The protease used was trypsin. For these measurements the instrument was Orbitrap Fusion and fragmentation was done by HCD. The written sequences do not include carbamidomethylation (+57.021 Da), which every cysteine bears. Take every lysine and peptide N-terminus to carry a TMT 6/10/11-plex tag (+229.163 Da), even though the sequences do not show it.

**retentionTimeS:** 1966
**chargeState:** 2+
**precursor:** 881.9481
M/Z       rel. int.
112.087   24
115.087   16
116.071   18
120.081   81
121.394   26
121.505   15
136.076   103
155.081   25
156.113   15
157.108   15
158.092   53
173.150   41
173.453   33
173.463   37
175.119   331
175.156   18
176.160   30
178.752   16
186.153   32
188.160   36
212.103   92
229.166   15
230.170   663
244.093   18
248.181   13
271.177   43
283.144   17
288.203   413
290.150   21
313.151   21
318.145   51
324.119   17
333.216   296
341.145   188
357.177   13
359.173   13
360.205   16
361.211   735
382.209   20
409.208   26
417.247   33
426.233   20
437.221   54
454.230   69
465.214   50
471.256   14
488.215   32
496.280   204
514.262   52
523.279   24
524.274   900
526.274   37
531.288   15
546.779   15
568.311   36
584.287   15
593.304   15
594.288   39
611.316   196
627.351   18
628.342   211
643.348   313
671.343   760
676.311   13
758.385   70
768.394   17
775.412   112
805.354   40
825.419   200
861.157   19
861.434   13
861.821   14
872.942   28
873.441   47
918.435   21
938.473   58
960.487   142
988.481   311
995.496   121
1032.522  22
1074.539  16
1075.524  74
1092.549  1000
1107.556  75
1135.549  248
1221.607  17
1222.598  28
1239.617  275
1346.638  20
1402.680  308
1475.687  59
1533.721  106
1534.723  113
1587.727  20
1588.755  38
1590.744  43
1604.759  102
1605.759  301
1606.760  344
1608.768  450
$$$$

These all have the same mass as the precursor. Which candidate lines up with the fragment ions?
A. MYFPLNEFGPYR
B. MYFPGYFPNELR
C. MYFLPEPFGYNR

Answer: B

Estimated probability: 0.99
Fragment matches:
  112.087 Imm-R-NH3
  120.081 Imm-F
  136.076 Imm-Y
  155.081 internal PG
  157.108 y1-H2O
  158.092 y1-NH3
  175.119 y1
  212.103 internal PN
  230.170 cleaved tag
  244.093 internal NE
  271.177 y2-NH3
  288.203 y2
  318.145 internal PGY
  333.216 a1
  341.145 internal PNE
  357.177 internal NEL
  359.173 internal FPN
  361.211 b1
  417.247 y3
  454.230 internal PNEL
  465.214 internal YFPG
  488.215 internal FPNE
  496.280 a2
  514.262 y4-NH3
  524.274 b2
  531.288 y4
  546.779 y9^2
  611.316 y5-NH3
  628.342 y5
  643.348 a3
  671.343 b3
  676.311 internal PGYFPN
  758.385 y6-NH3
  768.394 b4
  775.412 y6
  825.419 b5
  872.942 precursor-H2O^2
  873.441 precursor-NH3^2
  938.473 y7
  960.487 a6
  988.481 b6
  995.496 y8
  1074.539 y9-H2O
  1075.524 y9-NH3
  1092.549 y9
  1107.556 a7
  1135.549 b7
  1221.607 y10-H2O
  1222.598 y10-NH3
  1239.617 y10
  1346.638 b9
  1402.680 y11
  1475.687 b10